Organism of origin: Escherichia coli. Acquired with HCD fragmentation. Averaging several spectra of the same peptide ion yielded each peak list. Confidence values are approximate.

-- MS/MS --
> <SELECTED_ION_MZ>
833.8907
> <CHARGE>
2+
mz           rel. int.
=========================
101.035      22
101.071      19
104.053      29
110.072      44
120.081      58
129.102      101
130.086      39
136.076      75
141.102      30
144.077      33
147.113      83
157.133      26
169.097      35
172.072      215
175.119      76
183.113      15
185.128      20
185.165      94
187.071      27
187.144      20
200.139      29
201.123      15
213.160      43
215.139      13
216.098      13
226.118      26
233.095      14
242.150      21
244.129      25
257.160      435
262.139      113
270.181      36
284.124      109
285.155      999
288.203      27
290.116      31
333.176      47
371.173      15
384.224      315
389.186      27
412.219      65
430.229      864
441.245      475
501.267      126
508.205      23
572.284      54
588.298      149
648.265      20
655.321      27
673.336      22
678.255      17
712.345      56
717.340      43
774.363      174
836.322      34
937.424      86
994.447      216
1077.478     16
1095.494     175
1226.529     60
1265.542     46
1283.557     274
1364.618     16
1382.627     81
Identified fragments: y1+ = 147.113; y2+ = 262.139; y3+ = 333.176; y4+ = 430.229; y5+ = 501.267; y6+ = 588.298; y7+ = 717.340; y8+ = 774.363; y9+ = 937.424; y10+ = 994.447; y11+ = 1095.494; y12+ = 1226.529; y13+ = 1283.557; y14+ = 1382.627; b1+ = 101.035; b2+ = 172.072; b3+ = 285.155; b4+ = 384.224; b5+ = 441.245; b6+ = 572.284; b7+ = 673.336; y1-H2O+ = 129.102; y1-NH3+ = 130.086; y2-H2O+ = 244.129; y4-H2O+ = 412.219; y11-H2O+ = 1077.478; y13-H2O+ = 1265.542; y14-H2O+ = 1364.618; b7-H2O+ = 655.321; b8-H2O+ = 712.345; a2+ = 144.077; a3+ = 257.160; AP-CO internal = 141.102; AI-CO internal = 157.133; AP internal = 169.097; AI internal = 185.128; IV-CO internal = 185.165; GE internal = 187.071; IV internal = 213.160; MT internal = 233.095; IVG internal = 270.181; PAD internal = 284.124; GMT internal = 290.116; VGMT internal = 389.186; M immonium = 104.053; Y immonium = 136.076
What it could be:
#1 [+43.0058]-GAIVGMTGYGESAPADK (0.99)
Modifications: carbamylation on the N-terminus
Monoisotopic mass: 1665.7668 Da
Bonds covered: 16 of 16
Source protein: Transketolase 2 (tktB, P33570)
Location: 626-642
Residues the ladder does not order: none